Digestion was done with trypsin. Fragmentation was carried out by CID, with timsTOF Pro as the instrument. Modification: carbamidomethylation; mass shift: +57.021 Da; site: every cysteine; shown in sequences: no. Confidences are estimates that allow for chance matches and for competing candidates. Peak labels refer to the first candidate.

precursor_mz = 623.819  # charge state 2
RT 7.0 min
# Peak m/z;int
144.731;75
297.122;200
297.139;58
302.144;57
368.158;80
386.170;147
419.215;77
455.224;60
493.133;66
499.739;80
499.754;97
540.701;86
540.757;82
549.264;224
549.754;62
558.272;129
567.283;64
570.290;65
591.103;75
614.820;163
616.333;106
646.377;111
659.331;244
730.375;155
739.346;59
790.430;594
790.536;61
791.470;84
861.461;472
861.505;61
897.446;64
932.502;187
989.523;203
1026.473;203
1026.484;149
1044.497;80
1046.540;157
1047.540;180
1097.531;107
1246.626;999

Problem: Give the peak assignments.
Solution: 297.122 (b4-H2O) | 368.158 (b5-H2O) | 386.170 (b5) | 419.215 (y4) | 549.264 (b13-H2O^2) | 549.754 (b13-NH3^2) | 558.272 (b13^2) | 614.820 (precursor-H2O^2) | 646.377 (y6) | 790.430 (y8) | 861.461 (y9) | 897.446 (b11-H2O) | 932.502 (y10) | 989.523 (y11) | 1026.484 (b12-H2O) | 1044.497 (b12) | 1046.540 (y12) | 1047.540 (y12 M+1) | 1097.531 (b13-H2O) | 1246.626 (precursor)

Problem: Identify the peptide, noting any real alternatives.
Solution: {"EAGGAAGSKVSEAL": "99%"}

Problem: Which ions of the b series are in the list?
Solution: b5, b12 and b13.

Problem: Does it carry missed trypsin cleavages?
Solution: 1, on the C-terminal side of K9.

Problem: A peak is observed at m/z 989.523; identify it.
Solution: The ion y11 accounts for m/z 989.523: the last 11 residues (GAAGSKVSEAL), charge 1+.

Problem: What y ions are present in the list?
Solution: y4, y6, y8, y9, y10, y11 and y12.